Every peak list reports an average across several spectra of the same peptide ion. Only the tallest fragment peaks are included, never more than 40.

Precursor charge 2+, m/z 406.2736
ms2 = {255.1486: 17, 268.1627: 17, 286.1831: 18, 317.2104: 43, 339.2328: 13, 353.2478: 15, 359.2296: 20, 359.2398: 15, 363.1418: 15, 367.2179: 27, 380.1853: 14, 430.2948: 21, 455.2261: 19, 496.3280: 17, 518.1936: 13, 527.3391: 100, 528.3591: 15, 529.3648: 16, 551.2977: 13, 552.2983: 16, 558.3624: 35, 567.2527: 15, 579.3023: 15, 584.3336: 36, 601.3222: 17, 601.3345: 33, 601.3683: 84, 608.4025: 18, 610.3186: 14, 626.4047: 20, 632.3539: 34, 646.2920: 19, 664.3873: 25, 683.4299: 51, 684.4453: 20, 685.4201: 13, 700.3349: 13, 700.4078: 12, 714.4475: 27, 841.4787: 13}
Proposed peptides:
1) KGVPLLGK	very strong, 99%
Calculated monoisotopic mass: 810.5327 Da | Explained intensity: 28%
Fragment assignments: [(268.1627, "b3-NH3"), (317.2104, "y3"), (430.2948, "y4"), (527.3391, "y5"), (608.4025, "b6"), (626.4047, "y6"), (683.4299, "y7")]

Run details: Sample from Zea mays. Fragmentation by CID.